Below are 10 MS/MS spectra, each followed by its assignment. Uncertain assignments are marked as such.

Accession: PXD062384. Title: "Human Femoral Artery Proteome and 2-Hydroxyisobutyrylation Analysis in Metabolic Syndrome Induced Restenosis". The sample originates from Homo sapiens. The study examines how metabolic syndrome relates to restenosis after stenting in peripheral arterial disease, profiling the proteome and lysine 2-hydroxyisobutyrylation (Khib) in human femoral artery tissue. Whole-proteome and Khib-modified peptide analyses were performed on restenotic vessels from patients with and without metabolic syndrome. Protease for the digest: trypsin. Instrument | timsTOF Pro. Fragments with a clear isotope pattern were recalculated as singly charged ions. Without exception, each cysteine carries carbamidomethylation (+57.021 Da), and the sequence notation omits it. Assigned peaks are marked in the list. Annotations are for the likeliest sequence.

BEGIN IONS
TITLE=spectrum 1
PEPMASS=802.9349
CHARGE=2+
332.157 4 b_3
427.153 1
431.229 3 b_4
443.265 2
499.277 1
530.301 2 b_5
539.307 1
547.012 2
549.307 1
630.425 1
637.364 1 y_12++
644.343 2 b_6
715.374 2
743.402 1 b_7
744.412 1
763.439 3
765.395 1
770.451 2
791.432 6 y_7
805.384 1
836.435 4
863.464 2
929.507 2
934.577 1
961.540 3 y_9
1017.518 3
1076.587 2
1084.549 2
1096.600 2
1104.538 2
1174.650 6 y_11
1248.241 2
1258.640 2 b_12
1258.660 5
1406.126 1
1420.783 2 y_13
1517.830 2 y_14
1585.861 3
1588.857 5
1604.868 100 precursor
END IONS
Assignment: SPFVVNVAPPLDLSK with a sodium ion in place of a proton (+21.982 Da); the site is not settled
Estimated confidence: 90%

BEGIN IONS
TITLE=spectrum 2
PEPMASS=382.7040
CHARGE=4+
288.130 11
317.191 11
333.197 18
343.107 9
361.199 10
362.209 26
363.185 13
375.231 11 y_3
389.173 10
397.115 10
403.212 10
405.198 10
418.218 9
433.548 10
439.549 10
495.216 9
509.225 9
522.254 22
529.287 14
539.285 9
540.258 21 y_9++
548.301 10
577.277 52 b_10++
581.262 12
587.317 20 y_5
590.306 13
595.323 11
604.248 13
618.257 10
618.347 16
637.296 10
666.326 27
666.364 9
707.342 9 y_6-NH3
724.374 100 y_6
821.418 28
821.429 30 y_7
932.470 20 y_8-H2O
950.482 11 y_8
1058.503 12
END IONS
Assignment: LVHVEEPHT(-18.01)ETVR
Estimated confidence: 50%
Other possibilities: LVHVEEPHTE(-18.01)TVR (35%); LVHVEEPHTET(-18.01)VR (5%)
These differ only in where the modification sits.

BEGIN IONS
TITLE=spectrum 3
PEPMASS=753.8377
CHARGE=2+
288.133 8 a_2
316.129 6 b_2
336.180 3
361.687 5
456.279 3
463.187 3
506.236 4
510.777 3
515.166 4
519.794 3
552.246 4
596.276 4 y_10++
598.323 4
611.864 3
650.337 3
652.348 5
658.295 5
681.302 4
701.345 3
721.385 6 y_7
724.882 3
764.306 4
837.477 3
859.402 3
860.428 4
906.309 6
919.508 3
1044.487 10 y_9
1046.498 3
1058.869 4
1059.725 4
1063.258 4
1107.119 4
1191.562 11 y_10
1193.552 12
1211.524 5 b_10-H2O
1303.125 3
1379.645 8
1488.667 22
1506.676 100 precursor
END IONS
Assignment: EWFWDLATGTMK with a sodium ion in place of a proton (+21.982 Da); the site is not settled
Estimated confidence: 30%
Other possibilities: something unlisted (70%)

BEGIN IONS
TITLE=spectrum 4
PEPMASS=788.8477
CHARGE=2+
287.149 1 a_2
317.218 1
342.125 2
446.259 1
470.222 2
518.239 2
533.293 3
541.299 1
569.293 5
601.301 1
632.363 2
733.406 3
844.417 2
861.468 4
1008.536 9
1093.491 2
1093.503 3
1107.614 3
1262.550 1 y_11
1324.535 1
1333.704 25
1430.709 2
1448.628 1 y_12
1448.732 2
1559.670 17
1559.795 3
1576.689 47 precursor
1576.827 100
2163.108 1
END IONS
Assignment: QWNNCAFLESSAK plus a sodium ion in place of a proton (+21.982 Da), site not determined
Estimated confidence: 40%
Other possibilities: something unlisted (60%)

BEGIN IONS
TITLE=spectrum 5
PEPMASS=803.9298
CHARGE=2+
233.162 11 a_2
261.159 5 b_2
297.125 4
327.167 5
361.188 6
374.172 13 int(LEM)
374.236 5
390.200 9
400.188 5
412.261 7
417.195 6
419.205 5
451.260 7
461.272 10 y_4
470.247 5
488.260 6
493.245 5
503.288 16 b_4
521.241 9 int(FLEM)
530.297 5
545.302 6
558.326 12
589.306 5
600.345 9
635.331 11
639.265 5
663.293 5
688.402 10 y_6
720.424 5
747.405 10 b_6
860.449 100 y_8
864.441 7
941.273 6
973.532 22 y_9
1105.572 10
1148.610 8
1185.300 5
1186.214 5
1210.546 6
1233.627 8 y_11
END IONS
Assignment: LFLEMIGN(+0.98)QVQSVK
Estimated confidence: 95%
Backbone bonds with an ion: 7 of 13

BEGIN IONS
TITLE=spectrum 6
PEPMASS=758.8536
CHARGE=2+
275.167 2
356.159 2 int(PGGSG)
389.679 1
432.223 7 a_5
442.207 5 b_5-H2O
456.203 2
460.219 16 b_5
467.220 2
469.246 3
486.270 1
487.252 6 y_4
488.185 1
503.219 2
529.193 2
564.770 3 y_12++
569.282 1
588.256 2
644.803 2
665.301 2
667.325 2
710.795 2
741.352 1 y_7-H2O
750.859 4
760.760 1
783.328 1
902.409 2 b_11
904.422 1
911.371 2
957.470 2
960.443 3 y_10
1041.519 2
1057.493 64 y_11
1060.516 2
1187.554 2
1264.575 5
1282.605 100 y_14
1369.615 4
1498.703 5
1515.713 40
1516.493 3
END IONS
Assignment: FSPGAPGGSGSQPN(+0.98)QK
Estimated confidence: 85%
Other possibilities: FSPGAPGGSGSQPNQ(+0.98)K (5%); FSPGAPGGSGSQ(+0.98)PNQK (5%)
These differ only in where the modification sits.
Backbone bonds with an ion: 6 of 15

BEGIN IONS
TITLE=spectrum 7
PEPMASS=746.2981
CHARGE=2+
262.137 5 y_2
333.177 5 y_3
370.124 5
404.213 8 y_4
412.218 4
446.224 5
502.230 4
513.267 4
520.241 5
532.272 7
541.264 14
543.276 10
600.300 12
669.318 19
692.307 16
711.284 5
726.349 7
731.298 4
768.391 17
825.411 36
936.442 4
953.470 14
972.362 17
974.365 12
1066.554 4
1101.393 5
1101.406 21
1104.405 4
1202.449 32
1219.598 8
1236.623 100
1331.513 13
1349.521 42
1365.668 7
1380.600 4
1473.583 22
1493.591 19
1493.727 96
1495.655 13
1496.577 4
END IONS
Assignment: CACDPGYELAADK, carrying a sodium ion in place of a proton (+21.982 Da) at an undetermined site
Estimated confidence: 40%
Other possibilities: something unlisted (60%)

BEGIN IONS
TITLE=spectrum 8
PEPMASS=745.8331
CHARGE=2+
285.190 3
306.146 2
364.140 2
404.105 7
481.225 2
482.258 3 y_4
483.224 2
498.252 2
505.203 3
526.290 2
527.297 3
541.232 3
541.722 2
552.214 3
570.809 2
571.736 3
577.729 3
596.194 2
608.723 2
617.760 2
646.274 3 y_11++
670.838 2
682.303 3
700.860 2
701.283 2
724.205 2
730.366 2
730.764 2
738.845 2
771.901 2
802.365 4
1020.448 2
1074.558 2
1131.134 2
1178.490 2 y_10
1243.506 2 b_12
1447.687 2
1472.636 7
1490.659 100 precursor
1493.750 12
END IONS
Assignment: AGALQCSPSDAYTK and a sodium ion in place of a proton (+21.982 Da), position not fixed by the fragments
Estimated confidence: 40%
Other possibilities: something unlisted (60%)

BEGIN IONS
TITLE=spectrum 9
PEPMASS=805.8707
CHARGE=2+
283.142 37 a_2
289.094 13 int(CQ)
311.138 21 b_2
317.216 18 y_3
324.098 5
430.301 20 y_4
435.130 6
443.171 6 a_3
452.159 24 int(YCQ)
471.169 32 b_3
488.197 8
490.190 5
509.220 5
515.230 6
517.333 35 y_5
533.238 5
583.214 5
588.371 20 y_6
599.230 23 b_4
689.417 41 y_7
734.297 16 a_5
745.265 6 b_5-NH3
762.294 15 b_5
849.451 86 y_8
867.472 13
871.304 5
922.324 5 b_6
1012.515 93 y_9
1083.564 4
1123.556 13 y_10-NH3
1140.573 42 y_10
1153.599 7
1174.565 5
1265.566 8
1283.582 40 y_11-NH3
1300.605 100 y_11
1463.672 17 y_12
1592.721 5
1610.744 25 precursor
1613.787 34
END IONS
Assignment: FYCQYCTASLLGK
Estimated confidence: 99%
Backbone bonds with an ion: 10 of 12
Cleavage: one end was not made by the enzyme

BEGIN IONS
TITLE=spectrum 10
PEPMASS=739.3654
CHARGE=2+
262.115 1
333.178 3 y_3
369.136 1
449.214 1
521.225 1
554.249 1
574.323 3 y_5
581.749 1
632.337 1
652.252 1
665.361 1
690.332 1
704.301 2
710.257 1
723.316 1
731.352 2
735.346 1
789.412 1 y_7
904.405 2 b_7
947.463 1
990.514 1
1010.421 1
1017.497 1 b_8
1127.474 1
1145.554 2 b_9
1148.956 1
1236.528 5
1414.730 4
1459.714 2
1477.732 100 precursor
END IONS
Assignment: (+26.02)-REFTESQLQEGK
Estimated confidence: 30%
Other possibilities: something unlisted (70%)